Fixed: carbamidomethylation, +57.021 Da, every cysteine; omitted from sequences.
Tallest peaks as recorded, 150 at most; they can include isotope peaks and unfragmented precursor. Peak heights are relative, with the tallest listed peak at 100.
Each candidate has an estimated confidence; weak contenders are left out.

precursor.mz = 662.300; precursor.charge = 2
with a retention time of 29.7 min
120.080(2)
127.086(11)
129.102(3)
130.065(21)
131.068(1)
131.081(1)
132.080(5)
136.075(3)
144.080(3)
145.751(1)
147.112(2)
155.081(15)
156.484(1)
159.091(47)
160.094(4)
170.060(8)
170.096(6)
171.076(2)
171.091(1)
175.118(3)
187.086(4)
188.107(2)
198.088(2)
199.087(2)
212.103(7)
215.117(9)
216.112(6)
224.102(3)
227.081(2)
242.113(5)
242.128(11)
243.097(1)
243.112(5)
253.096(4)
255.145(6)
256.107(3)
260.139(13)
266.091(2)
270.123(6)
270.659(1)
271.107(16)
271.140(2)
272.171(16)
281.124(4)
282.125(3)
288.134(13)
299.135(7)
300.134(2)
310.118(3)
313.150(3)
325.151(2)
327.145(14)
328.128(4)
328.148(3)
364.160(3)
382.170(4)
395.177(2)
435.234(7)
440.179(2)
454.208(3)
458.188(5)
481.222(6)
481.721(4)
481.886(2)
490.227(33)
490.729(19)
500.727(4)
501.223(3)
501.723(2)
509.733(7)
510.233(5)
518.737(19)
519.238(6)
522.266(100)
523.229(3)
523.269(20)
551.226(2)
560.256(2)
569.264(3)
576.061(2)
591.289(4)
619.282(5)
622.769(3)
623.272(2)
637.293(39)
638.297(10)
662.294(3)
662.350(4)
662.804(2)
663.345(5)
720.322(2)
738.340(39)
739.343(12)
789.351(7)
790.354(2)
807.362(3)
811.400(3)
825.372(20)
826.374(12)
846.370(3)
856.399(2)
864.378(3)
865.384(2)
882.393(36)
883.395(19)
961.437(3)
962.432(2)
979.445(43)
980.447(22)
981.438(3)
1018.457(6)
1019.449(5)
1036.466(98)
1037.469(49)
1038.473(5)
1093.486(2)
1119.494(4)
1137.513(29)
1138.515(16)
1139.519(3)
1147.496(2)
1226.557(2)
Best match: WTGPGSTN(+0.98)SYPR
Conf.: very strong
Cleavages seen: 11 of 11
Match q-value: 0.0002
Observed mass: 1322.585 Da
Residues the ladder does not order: none
Annotated peaks: 127.09 [internal GP-CO]; 136.08 [imm Y]; 155.08 [internal GP]; 159.09 [imm W]; 160.09 [imm W isotope]; 175.12 [y1]; 212.10 [internal GPG]; 224.10 [internal PGS-H2O]; 242.11 [internal PGS]; 255.15 [y2-NH3]; 260.14 [a2]; 270.12 [b2-H2O]; 272.17 [y2]; 288.13 [b2]; 299.14 [internal GPGS]; 313.15 [internal TGPG]; 327.15 [b3-H2O]; 328.15 [b3-H2O isotope]; 435.23 [y3]; 458.19 [internal PGSTN(+0.98)]; 481.22 [b5-H2O]; 490.23 [y9 2+]; 490.73 [y9 2+ isotope]; 509.73 [y10-H2O 2+]; 510.23 [y10-H2O 2+ isotope]; 518.74 [y10 2+]; 519.24 [y10 2+ isotope]; 522.27 [y4]; 523.27 [y4 isotope]; 560.26 [y11-H2O 2+]; 569.26 [y11 2+]; 619.28 [y5-H2O]; 637.29 [y5]; 638.30 [y5 isotope]; 738.34 [y6]; 739.34 [y6 isotope]; 807.36 [y7-H2O]; 825.37 [y7]; 826.37 [y7 isotope]; 864.38 [y8-H2O]; 865.38 [y8-H2O isotope]; 882.39 [y8]; 883.40 [y8 isotope]; 961.44 [y9-H2O]; 962.43 [y9-H2O isotope]; 979.45 [y9]; 980.45 [y9 isotope]; 1018.46 [y10-H2O]; 1036.47 [y10]; 1037.47 [y10 isotope]; 1038.47 [y10 2nd isotope]; 1119.49 [y11-H2O]; 1137.51 [y11]; 1138.52 [y11 isotope]; 1139.52 [y11 2nd isotope]

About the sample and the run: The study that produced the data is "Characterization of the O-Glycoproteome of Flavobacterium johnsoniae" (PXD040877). Sample source (organism): Flavobacterium johnsoniae UW101. Recorded for this sample: strain: UW101; extract: SDS-PAGE gel bands, trypsin digest. Proteins were digested with trypsin. Source instrument: Orbitrap Fusion Lumos.